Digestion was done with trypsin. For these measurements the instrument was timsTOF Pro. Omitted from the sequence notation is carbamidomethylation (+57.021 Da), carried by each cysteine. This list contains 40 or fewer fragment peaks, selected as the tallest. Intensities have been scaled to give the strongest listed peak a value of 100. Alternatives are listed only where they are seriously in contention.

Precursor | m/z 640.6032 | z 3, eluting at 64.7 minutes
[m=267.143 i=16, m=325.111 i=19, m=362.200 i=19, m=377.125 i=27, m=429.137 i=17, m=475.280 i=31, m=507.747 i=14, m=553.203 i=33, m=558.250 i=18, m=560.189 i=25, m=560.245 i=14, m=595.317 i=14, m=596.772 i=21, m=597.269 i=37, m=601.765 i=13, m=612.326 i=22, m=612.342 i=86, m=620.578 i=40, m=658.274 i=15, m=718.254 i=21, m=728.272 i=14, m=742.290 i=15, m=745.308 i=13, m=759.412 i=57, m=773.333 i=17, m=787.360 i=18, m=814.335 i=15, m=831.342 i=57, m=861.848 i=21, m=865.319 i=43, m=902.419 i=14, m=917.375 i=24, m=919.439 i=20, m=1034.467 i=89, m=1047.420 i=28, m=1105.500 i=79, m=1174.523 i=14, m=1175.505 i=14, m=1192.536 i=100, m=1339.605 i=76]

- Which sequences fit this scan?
  ADCSFFSADCFHLSQK
Estimated confidence: 99%
Other possibilities: nothing close

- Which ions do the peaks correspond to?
  y(3)+ (362.200); y(4)+ (475.280); internal CFHL (558.250); internal DCFH (560.189); y(5)-NH3+ (595.317); y(10)++ (596.772); y(5)+ (612.342); b(6)+ (728.272); y(6)+ (759.412); y(13)++ (787.360); y(7)-NH3+ (902.419); y(7)+ (919.439); y(8)+ (1034.467); y(9)+ (1105.500); y(10)-H2O+ (1174.523); y(10)-NH3+ (1175.505); y(10)+ (1192.536); y(11)+ (1339.605)

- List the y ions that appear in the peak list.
  y3, y4, y5, y6, y7, y8, y9, y10, y11 and y13.

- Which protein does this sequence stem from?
  Phospholipase B1, membrane-associated (A0A8C9ZD99, Sander lucioperca), residues 578 to 593.

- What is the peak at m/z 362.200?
  At m/z 362.200: y(3)+, corresponding to the last 3 residues (SQK), charge 1+.